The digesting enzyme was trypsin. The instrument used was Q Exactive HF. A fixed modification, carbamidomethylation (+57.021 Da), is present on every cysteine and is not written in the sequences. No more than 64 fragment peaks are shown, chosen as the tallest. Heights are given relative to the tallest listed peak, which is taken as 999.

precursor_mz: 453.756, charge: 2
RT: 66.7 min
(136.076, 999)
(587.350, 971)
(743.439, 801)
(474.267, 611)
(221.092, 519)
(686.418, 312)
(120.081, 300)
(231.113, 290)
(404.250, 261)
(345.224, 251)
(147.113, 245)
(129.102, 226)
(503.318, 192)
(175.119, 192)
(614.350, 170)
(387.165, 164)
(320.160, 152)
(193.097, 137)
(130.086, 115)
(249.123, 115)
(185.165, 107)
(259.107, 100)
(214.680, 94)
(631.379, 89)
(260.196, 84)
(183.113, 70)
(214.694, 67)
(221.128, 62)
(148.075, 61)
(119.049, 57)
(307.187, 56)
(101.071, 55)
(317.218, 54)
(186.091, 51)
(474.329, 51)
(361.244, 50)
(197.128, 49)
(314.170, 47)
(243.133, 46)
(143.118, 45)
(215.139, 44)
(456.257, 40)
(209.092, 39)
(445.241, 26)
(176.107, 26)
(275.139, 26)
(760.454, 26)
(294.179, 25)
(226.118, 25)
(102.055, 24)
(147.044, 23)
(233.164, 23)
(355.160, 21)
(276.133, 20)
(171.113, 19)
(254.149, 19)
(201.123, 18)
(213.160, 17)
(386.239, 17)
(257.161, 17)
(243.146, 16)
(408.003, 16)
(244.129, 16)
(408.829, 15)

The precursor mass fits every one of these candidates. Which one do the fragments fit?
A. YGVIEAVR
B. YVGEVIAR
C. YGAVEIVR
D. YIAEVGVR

Option A. Matched b and y ions per candidate: 9 for A, 5 for B, 4 for C and 2 for D.

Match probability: 0.99
Annotation: y1 (175.12); y3 (345.22); y4 (474.27); y5 (587.35); y5²⁺ (294.18); y6 (686.42); y7 (743.44); b2 (221.09); b3 (320.16); y2-NH3 (257.16); y4-H2O (456.26); a2 (193.10); p-NH3²⁺ (445.24); internal AV-CO (143.12); internal AV (171.11); internal VI-CO (185.17); internal VI (213.16); internal IE-CO (215.14); internal IE (243.13); internal IEA (314.17); imm E (102.06); imm Y (136.08)